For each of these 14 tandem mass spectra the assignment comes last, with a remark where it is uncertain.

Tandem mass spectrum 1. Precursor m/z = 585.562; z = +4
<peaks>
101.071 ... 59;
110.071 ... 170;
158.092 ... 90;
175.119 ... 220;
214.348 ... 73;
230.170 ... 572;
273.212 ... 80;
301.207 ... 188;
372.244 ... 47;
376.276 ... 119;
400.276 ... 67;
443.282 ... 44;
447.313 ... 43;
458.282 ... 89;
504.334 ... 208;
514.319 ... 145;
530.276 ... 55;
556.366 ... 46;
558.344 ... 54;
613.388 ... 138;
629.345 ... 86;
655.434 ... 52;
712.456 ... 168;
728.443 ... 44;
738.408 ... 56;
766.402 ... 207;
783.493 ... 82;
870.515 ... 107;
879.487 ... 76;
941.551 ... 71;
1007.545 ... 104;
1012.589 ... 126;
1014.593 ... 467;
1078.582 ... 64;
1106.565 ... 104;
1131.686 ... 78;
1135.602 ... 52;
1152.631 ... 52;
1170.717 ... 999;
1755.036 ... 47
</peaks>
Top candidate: no confident match

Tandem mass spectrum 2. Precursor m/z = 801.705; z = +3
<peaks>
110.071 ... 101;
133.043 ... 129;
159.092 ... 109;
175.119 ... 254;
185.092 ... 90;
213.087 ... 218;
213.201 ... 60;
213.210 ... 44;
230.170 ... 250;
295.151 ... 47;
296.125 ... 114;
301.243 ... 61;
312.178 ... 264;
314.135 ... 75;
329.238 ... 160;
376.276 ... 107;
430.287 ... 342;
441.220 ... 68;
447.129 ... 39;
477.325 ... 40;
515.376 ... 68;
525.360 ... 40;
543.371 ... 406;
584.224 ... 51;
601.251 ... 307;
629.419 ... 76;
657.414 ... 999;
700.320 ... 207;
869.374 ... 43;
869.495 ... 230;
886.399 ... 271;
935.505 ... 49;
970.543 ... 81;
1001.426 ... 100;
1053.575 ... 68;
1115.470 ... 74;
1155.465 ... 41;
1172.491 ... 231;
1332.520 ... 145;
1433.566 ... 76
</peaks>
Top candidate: no confident match

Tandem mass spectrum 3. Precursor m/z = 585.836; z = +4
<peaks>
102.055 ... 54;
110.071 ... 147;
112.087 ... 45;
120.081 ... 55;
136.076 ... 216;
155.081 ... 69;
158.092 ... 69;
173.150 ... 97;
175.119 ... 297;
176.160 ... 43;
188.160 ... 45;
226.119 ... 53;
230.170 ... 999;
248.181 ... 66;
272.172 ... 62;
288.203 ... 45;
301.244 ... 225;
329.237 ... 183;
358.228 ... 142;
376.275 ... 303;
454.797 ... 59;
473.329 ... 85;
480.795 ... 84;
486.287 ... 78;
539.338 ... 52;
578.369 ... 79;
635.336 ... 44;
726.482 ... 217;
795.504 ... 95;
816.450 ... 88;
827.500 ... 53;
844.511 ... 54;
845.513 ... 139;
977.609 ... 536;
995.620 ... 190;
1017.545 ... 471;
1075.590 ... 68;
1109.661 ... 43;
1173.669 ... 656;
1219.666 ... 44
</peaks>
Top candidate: unassigned

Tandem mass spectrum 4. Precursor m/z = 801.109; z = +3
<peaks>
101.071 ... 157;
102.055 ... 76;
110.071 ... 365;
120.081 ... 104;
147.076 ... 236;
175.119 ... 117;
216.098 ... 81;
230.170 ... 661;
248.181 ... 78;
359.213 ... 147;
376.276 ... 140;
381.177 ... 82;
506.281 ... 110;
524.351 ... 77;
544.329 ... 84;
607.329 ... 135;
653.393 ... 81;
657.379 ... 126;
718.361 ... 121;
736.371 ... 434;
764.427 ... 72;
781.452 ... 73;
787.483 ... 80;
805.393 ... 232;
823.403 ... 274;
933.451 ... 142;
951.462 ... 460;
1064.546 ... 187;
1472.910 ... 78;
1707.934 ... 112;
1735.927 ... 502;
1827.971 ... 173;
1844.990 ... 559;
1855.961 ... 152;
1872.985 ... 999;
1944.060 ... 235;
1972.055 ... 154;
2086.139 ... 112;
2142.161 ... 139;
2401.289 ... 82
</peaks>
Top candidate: none found

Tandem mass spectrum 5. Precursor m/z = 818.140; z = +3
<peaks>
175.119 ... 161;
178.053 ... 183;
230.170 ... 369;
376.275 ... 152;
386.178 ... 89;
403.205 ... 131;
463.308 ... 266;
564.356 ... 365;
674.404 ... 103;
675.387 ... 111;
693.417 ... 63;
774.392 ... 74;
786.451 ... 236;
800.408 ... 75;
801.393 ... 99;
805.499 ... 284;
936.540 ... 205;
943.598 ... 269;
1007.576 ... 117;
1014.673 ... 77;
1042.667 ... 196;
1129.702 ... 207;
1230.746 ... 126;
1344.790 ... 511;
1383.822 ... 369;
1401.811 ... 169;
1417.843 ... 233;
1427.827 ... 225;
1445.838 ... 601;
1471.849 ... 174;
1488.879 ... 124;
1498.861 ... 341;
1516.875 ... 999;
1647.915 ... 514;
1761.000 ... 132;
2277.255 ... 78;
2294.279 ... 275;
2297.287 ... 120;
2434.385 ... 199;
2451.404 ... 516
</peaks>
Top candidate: no peptide assigned

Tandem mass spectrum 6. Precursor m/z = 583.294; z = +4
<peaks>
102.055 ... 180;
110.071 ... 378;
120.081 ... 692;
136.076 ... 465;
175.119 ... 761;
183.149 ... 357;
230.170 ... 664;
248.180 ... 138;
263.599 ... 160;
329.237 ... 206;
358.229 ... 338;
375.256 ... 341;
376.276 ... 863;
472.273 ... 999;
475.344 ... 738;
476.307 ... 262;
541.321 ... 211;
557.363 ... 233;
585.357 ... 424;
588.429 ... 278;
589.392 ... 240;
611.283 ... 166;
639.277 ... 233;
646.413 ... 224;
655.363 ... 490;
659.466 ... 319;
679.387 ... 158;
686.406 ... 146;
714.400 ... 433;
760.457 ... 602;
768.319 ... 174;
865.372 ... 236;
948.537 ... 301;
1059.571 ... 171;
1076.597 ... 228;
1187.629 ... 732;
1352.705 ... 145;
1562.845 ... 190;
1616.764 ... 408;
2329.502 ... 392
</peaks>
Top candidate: unknown

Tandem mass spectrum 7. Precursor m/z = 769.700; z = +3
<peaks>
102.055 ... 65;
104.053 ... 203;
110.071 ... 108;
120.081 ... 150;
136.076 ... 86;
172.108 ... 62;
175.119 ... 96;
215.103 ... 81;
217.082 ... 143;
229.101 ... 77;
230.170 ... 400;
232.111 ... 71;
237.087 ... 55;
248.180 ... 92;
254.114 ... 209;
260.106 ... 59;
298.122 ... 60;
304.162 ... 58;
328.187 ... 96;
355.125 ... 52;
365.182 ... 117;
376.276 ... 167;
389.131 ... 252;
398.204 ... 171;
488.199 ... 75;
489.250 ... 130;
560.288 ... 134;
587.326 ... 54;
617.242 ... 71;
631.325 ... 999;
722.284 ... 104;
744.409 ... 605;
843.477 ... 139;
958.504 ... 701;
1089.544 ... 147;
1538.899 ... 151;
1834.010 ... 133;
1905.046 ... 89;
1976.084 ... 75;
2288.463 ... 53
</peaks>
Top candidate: unidentified

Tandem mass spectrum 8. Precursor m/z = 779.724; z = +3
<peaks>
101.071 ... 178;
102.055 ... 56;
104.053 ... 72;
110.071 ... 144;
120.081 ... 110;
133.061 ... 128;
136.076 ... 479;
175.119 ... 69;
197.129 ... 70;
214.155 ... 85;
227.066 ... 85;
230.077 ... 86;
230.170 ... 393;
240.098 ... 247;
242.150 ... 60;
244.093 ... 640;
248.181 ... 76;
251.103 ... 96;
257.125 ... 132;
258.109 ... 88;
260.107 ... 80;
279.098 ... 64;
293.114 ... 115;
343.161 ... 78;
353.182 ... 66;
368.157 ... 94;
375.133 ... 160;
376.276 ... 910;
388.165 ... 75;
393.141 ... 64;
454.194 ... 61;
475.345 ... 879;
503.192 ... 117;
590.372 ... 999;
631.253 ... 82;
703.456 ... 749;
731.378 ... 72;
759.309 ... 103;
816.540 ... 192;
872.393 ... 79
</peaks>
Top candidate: not identified

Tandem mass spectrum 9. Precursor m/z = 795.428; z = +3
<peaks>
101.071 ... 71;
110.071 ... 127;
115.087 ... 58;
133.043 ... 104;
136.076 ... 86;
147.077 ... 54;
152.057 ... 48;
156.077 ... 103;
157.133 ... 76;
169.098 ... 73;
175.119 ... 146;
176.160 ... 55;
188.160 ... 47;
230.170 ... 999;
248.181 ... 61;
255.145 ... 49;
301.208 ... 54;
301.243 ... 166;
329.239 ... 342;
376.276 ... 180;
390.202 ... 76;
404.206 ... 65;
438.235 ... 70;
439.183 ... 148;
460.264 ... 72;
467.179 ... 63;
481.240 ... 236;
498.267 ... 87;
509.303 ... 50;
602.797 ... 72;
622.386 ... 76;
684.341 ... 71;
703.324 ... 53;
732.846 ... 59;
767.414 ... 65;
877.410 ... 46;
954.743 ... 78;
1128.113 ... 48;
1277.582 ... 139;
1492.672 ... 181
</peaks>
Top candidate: unassigned

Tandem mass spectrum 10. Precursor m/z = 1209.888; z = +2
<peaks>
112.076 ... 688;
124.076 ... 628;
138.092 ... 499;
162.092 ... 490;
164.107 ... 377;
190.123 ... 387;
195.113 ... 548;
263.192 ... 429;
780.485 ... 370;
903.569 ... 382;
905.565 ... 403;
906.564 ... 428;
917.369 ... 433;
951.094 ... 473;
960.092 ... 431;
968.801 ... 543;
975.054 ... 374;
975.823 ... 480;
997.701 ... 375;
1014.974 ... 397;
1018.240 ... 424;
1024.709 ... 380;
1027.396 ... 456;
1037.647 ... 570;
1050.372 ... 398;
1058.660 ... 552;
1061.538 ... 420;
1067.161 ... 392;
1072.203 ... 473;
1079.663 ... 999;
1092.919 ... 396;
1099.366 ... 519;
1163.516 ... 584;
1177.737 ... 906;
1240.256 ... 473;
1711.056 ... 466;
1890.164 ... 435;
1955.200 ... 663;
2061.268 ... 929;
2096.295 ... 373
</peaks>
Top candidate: no peptide assigned

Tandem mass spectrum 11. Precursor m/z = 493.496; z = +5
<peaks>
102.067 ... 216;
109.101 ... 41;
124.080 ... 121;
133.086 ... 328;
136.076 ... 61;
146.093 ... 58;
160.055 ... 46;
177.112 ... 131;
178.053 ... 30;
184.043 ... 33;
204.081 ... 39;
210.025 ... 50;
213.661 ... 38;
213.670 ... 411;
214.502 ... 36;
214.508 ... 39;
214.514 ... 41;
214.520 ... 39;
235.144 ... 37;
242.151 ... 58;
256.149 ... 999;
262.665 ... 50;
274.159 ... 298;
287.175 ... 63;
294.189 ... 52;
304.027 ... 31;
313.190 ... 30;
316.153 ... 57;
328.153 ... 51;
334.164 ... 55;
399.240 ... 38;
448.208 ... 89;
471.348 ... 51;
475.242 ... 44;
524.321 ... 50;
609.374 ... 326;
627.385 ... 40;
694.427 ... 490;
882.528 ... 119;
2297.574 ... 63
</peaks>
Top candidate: unassigned

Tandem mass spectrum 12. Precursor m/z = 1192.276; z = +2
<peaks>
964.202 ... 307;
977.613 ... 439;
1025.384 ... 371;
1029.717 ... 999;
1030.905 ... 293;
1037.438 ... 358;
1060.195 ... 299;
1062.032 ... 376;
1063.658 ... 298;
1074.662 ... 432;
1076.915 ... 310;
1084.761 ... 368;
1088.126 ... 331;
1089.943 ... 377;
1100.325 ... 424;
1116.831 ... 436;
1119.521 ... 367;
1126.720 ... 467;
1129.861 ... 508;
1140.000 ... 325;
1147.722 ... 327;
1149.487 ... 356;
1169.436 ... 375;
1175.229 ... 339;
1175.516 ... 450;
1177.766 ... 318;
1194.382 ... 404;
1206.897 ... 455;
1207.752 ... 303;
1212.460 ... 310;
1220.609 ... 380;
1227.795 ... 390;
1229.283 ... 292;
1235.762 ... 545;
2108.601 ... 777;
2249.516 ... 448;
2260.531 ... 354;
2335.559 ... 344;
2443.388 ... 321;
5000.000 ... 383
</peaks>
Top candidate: [TMT6plex]-VHLPGHK[TMT6plex]K[TMT6plex]GPVVAK[TMT6plex]
Match confidence: possible
Fragment assignments: 1227.795 [b7]

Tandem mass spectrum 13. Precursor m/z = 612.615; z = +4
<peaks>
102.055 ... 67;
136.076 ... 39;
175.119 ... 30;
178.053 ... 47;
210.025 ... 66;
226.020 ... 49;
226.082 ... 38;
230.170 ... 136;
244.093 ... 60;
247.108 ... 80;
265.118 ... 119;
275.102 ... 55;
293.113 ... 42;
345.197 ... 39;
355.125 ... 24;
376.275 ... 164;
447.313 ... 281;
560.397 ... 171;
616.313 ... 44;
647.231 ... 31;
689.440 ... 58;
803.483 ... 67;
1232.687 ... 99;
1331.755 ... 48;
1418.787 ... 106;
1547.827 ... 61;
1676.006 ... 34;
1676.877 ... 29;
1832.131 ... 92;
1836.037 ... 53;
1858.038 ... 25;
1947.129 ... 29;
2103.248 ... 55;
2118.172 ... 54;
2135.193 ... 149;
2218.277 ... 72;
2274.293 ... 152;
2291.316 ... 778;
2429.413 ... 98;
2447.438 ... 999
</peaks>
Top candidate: [TMT6plex]-DGSVLREGTLK[TMT6plex]DIQTK[TMT6plex]
Match confidence: possible
Alternative assignments: [TMT6plex]-FELALREAGLHRTLYAK[TMT6plex] isolated at M+1 (unlikely)
The evidence is split between these peptides.
Fragment assignments (first sequence): 2447.438 [parent] | 376.275 [y1] | 230.170 [whole tag] | 102.055 [imm(E)] | 2103.248 [y15] | 345.197 [b1]

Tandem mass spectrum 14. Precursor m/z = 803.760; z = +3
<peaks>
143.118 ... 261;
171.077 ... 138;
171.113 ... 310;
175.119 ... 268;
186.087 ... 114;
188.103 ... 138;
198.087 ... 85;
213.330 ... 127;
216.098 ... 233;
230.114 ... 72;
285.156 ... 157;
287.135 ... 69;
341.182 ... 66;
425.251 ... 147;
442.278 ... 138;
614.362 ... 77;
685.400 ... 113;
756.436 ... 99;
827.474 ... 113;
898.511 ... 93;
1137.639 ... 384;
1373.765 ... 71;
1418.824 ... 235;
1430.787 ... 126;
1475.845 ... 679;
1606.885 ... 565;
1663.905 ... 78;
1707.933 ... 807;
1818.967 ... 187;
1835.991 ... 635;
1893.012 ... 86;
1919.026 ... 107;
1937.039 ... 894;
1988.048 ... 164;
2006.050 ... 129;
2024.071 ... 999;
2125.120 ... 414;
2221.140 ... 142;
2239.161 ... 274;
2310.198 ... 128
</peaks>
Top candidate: unidentified

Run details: This sample is of Homo sapiens origin. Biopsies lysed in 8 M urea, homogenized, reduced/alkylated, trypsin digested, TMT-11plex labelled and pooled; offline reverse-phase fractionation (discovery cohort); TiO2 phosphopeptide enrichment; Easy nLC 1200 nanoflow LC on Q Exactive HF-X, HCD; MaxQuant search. Digestion of the proteins employed trypsin. MS instrument: Q Exactive HF-X. Fragment peaks have been charge-reduced to 1+ wherever their charge could be determined.